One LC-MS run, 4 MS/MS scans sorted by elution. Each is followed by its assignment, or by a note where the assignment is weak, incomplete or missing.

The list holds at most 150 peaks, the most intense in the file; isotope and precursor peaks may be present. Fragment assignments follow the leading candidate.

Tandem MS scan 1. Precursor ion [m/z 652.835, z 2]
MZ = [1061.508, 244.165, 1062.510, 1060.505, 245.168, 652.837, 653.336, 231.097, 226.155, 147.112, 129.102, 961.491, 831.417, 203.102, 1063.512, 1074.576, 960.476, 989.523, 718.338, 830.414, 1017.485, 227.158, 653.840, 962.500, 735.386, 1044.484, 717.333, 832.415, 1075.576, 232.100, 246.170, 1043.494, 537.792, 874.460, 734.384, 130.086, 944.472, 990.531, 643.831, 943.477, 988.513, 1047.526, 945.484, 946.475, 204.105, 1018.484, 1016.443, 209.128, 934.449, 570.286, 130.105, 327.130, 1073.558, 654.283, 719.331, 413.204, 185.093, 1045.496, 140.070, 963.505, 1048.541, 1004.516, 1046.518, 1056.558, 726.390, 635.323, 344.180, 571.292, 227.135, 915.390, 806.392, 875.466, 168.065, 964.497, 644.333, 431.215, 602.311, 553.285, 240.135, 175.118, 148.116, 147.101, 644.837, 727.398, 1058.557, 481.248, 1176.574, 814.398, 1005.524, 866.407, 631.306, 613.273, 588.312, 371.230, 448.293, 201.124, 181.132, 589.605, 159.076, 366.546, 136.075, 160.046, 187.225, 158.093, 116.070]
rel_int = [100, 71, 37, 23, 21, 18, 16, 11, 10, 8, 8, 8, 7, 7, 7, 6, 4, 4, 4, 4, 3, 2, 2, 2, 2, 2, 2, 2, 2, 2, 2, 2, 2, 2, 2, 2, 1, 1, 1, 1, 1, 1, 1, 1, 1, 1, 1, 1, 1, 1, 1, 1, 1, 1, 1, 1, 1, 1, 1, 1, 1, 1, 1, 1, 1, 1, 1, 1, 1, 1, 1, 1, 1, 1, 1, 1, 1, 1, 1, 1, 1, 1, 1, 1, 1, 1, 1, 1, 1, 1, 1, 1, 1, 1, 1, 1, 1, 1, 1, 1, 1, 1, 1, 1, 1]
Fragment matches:
147.112 y1
244.165 y2
570.286 y5
726.390 y6
231.097 b2
344.180 b3
431.215 b4
734.384 b6
1060.505 b9
129.102 y1-H2O
130.086 y1-NH3
226.155 y2-H2O
227.135 y2-NH3
413.204 b4-H2O
203.102 a2
201.124 internal IS
327.130 internal PND
130.105 y1-H2O M+1
148.116 y1 M+1
204.105 a2 M+1
227.158 y2-H2O M+1
232.100 b2 M+1
245.168 y2 M+1
246.170 y2 M+2
571.292 y5 M+1
727.398 y6 M+1
735.386 b6 M+1
1061.508 b9 M+1
1062.510 b9 M+2
1063.512 b9 M+3
Putative IDs:
- TEISFRPNDPK selected as M+1 (very likely, 90%)
Modified residues: none
Elemental formula: C57H90N16O19

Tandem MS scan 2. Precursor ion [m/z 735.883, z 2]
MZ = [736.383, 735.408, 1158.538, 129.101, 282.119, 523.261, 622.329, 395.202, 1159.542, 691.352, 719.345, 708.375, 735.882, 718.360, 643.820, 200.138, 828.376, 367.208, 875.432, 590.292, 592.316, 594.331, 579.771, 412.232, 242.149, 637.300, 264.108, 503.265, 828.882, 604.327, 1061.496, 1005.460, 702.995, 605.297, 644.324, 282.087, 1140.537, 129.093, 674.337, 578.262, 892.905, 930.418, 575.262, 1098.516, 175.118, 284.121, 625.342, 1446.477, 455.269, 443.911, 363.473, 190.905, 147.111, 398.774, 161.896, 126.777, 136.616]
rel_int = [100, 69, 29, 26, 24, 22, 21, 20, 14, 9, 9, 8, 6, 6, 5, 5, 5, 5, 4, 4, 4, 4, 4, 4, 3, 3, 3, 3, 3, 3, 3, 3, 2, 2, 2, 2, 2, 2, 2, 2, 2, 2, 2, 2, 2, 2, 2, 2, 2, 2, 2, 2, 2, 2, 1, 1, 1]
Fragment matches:
147.111 y1
503.265 y5
590.292 y6
875.432 y9
1061.496 y11
1158.538 y12
579.771 y12++
643.820 y13++
129.101 y1-H2O
200.138 y2-H2O
1140.537 y12-H2O
735.882 parent++
644.324 y13++ M+1
1159.542 y12 M+1
Putative IDs:
- LAKPGEGLDSPMGAK (near certain, 99%)
Modified residues: none
Elemental formula: C63H107N17O21S
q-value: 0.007

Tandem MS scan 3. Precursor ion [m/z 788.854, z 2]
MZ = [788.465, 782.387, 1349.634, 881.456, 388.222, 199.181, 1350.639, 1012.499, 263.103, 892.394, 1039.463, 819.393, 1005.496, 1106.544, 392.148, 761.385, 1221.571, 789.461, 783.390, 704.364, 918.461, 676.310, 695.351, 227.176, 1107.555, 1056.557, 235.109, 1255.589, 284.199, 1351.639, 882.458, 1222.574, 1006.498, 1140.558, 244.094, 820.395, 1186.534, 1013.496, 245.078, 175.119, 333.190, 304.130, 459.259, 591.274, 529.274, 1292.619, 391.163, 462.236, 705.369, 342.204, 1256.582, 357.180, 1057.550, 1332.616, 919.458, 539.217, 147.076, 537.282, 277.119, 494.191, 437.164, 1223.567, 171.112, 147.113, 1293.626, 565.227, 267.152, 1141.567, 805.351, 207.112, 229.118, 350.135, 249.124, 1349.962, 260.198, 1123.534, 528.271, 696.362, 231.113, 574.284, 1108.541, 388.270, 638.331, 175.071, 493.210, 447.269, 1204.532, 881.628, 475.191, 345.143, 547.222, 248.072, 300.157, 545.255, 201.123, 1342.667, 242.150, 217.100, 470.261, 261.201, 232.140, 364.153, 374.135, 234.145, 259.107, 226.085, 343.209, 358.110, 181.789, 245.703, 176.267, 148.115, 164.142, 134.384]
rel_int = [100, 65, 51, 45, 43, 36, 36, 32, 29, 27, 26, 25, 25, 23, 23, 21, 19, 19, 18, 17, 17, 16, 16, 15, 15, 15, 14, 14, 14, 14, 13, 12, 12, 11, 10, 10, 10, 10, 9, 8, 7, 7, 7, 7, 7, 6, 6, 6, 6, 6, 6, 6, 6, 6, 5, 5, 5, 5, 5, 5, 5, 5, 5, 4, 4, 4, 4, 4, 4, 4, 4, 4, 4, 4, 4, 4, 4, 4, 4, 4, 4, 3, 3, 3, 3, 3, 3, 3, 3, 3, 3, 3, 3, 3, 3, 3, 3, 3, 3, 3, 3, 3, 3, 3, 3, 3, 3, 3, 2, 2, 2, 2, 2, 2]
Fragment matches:
175.119 y1
537.282 y4
638.331 y5
695.351 y6
782.387 y7
881.456 y8
1012.499 y9
1140.558 y10
1255.589 y11
175.071 b2
437.164 b4
565.227 b5
1123.534 y10-NH3
304.130 b3-H2O
547.222 b5-H2O
147.076 a2
350.135 internal SFD
391.163 internal FDQ
783.390 y7 M+1
882.458 y8 M+1
1013.496 y9 M+1
1141.567 y10 M+1
1256.582 y11 M+1
Putative IDs:
- SSFDQMVSGTSFQR (near certain, 99%)
Modified residues: none
Elemental formula: C66H101N19O24S
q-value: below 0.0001
Probable co-eluting peptide: ILGADTSVDLEETGR, 2+, precursor 788.39. Ions: b2 227.176, y2 232.140, b3 284.199, y3 333.190, y4 462.236, b5 470.261, y5 591.274, y6 704.364, y7 819.393, y8 918.461, y9 1005.496, y10 1106.544, y11 1221.571, y13 1349.634

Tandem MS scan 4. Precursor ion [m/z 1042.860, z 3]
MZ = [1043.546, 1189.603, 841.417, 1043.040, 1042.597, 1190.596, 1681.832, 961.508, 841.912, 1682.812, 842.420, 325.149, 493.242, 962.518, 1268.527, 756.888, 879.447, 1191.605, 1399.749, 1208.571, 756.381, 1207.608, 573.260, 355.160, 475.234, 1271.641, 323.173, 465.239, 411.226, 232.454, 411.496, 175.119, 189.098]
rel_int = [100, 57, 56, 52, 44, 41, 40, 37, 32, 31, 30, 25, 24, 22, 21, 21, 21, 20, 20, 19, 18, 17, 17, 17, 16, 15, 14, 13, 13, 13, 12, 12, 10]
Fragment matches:
175.119 y1
961.508 y8
1189.603 y10
756.381 y14++
1681.832 y16
841.417 y16++
323.173 internal PGPA
325.149 internal P[+15.9949]GPG
355.160 internal QPE
493.242 internal P[+15.9949]GPGPA
756.888 y14++ M+1
841.912 y16++ M+1
842.420 y16++ M+2
962.518 y8 M+1
1190.596 y10 M+1
1191.605 y10 M+2
Putative IDs:
- LFFSQQQPEQLVP[+15.9949]GPGPAPMPSDFQVLR (toss-up, 45%)
- LFFSQQQPEQLVPGP[+15.9949]GPAPMPSDFQVLR (long shot, 5%)
- LFFSQQQPEQLVPGPGPAPM[+15.9949]PSDFQVLR (long shot, 5%)

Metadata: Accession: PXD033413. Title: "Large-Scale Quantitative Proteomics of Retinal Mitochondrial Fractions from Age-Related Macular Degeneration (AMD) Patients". Species sampled: Homo sapiens. Experimental condition: material: retinal pigment epithelium, organelle-enriched fraction; clinical group: no AMD (Minnesota Grading System stage 1). Protease for the digest: trypsin. Mass spectrometer: Orbitrap Fusion Lumos.